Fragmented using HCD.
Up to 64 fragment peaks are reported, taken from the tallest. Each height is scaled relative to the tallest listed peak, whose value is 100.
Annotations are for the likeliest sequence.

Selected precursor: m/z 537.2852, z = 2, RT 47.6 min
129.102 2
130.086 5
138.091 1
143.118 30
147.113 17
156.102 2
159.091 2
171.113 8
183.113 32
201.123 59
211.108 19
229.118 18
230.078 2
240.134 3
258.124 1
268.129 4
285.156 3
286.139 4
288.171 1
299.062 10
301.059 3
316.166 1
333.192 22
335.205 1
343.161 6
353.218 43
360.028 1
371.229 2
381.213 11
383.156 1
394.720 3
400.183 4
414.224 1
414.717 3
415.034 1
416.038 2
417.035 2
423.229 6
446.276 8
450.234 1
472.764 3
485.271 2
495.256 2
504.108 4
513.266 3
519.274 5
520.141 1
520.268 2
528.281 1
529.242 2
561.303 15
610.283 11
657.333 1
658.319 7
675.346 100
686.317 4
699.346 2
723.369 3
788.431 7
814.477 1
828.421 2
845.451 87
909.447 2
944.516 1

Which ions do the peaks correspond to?
y1 +K (147.113) | y2 +W (333.192) | y3 +L (446.276) | y4 +D (561.303) | y5 +N (675.346) | y6 +I (788.431) | y6²⁺ (394.720) | y7 +G (845.451) | y7²⁺ (423.229) | y8 +V (944.516) | y8²⁺ (472.764) | b2 +EV (229.118) | b3 +G (286.139) | b5 +IN (513.266) | y1-H2O (129.102) | y1-NH3 (130.086) | y2-NH3 (316.166) | y5-H2O (657.333) | y5-NH3 (658.319) | y7-NH3 (828.421) | y7-H2O²⁺ (414.224) | y7-NH3²⁺ (414.717) | b2-H2O (211.108) | b3-H2O (268.129) | b4-H2O (381.213) | b5-H2O (495.256) | b6-H2O (610.283) | b7-H2O (723.369) | b8-H2O (909.447) | a2 (201.123) | a5 (485.271) | prec-H2O²⁺ (528.281) | internal GI-CO (143.118) | internal GI (171.113) | internal ND (230.078) | internal GIN (285.156) | internal IND (343.161) | internal GIND (400.183) | internal NDLW (529.242) | immonium W (159.091)

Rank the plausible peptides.
  EVGINDLWK (prob. 99%)

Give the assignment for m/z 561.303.
m/z 561.303 is identified as y4, representing the last 4 residues (DLWK), charge 1+.

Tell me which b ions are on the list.
b2, b3 and b5.

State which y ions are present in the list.
y1, y2, y3, y4, y5, y6, y7 and y8.

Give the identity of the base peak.
m/z 675.346: y5, the last 5 residues (NDLWK), charge 1+.